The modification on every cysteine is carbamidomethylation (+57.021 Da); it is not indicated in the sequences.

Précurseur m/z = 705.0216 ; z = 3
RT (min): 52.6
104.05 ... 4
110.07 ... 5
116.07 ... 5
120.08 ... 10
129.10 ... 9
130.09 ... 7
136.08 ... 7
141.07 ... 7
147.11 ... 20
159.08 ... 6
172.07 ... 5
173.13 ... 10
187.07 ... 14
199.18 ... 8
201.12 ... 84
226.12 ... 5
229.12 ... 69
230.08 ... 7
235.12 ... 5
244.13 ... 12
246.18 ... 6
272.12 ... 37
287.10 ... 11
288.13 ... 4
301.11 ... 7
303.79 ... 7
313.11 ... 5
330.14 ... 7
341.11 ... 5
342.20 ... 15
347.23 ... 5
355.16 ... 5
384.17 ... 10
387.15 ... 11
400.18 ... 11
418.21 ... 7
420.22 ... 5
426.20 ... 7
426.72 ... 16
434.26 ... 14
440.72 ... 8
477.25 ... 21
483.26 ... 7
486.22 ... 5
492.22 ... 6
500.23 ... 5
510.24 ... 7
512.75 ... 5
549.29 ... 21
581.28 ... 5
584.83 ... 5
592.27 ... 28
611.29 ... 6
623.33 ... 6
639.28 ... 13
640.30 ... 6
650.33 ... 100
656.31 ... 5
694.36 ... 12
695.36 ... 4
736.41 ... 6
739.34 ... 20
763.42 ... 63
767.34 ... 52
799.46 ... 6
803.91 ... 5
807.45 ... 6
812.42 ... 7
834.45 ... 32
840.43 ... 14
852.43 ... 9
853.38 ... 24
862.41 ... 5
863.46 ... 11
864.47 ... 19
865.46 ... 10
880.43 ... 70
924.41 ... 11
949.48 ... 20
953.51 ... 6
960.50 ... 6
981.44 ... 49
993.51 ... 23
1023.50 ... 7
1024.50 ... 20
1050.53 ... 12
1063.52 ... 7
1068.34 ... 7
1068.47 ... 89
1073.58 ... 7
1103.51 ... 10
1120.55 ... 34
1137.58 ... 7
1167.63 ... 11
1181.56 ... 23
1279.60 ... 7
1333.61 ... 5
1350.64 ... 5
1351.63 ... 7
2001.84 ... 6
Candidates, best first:
#1 ADAPHFQIIGNDAITDSTVK - 50%
#2 ADAPHFQILGNDAITDSTVK - 50%
The sequence fits with Ile and with Leu.
Neutral mass: 2112.043 Da
Peak annotations, assuming the first: 650.33 -> y6, 880.43 -> b8, 763.42 -> y7, 767.34 -> b7, 1120.55 -> y11, 834.45 -> y8, 993.51 -> b9, 549.29 -> y5, 949.48 -> y9, 147.11 -> y1, 434.26 -> y4, 187.07 -> b2, 639.28 -> b6, 1050.53 -> b10, 400.18 -> int. IGND, 287.10 -> int. GND, 384.17 -> b7++, 1103.51 -> y11-NH3, 120.08 -> immonium F, 129.10 -> y1-H2O, 852.43 -> a8, 440.72 -> b8++, 1063.52 -> y10, 301.11 -> int. NDA, 510.24 -> int. PHFQ, 130.09 -> y1-NH3, 1351.63 -> b13 isotope, 1279.60 -> b12, 736.41 -> int. PHFQII, 611.29 -> a6, 159.08 -> a2, 623.33 -> int. PHFQI, 246.18 -> y2, 492.22 -> b5, 640.30 -> b12++, 347.23 -> y3, 1350.64 -> b13, 355.16 -> b4, 110.07 -> immonium H, 1333.61 -> b13-NH3

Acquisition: Source organism: Actinia fragacea. Sample details: extract: SDT buffer protein extract, trypsin digest. Digestion protease: trypsin. Acquisition details: instrument Q Exactive HF, fragmentation HCD.